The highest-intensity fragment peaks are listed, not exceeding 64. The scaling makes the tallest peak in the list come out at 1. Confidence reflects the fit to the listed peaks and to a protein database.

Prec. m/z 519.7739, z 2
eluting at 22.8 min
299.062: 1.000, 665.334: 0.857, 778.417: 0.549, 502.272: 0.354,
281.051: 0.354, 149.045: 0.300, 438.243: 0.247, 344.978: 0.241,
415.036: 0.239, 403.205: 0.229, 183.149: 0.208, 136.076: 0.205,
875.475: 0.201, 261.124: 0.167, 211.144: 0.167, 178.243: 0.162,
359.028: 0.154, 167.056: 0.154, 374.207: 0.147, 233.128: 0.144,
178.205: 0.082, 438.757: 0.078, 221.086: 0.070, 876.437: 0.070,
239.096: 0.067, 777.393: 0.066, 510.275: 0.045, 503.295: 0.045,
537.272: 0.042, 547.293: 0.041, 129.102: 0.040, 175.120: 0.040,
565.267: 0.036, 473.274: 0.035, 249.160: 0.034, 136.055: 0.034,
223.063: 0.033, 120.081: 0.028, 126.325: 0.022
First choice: YPIYVGGNR
Probability: 0.99
Other candidates: none found
Molecular formula: C48H71N13O13; Calculated monoisotopic mass: 1037.5294 Da; Mass error: +3.7 ppm; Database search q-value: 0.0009; Residues whose order the peaks leave open: G6-N8
Fragment annotation:
- Y immonium, 136.076
- y1, 175.120
- internal PI-CO, 183.149
- internal PI, 211.144
- a2, 233.128
- b2, 261.124
- b3, 374.207
- y4, 403.205
- y8^2, 438.243
- internal PIYV, 473.274
- y5, 502.272
- b4, 537.272
- y6, 665.334
- y7, 778.417
- y8, 875.475

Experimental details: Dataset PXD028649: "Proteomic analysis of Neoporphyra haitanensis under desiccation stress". The sample is from Pyropia haitanensis. Sample details: material: thalli; treatment: hydrated (control). Proteolysis was carried out with trypsin. Setup: Orbitrap Fusion Lumos, HCD.